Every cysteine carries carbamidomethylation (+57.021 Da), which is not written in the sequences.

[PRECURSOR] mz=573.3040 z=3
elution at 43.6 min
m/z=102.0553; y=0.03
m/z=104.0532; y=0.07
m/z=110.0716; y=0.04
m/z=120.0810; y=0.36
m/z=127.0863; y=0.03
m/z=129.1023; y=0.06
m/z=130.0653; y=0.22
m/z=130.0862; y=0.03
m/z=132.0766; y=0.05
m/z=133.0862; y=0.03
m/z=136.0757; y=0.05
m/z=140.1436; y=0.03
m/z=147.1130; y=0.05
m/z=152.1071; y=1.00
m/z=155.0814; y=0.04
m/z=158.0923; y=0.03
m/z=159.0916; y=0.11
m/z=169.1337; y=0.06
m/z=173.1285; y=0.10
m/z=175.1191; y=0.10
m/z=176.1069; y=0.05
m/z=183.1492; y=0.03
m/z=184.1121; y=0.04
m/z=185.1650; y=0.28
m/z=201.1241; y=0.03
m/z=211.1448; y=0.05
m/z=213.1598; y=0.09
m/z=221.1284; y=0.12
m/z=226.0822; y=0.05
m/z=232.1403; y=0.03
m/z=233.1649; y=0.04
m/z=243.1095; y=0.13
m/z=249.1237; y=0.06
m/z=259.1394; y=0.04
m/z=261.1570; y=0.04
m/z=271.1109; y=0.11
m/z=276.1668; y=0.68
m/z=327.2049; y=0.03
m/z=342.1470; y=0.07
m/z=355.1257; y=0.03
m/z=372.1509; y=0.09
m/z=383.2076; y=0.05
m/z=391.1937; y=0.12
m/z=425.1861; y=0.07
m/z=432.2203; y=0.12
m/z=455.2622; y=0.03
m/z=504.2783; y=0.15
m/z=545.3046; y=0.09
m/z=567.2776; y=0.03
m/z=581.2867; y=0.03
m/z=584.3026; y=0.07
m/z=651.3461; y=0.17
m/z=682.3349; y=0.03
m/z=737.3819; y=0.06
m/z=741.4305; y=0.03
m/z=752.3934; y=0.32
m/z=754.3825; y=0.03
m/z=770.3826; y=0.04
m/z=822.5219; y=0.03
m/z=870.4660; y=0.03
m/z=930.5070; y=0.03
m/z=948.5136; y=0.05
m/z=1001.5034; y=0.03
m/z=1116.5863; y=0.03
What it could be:
1. LVNQEWK(cr)TFLDTR (0.99)
Share of listed intensity explained: 52% | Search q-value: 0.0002 | Protein match: Periplasmic oligopeptide-binding protein OppA (oppA, P23843) | Protein positions: 418-430 | Precursor neutral mass: 1716.890 Da | Residues whose order the peaks leave open: L1-V2
Matched peaks:
102.06 → imm E
120.08 → imm F
158.09 → y1-NH3
159.09 → imm W
175.12 → y1
185.17 → a2
213.16 → b2
221.13 → int TF-CO
243.11 → int NQ
249.12 → int TF
259.14 → y2-NH3
276.17 → y2
327.20 → b3
372.15 → int NQE
383.21 → int WK(cr)
391.19 → y3
455.26 → b4
504.28 → y4
567.28 → b5-NH3
584.30 → b5
651.35 → y5
752.39 → y6
770.38 → b6
930.51 → y7-H2O
948.51 → y7
1116.59 → y8-H2O

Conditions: Sample source (organism): Escherichia coli. Sample conditions: material: whole-cell protein; genotype: wild type; extract: crotonyl-lysine peptide enrichment. Digestion: trypsin. Measured on Q Exactive (HCD).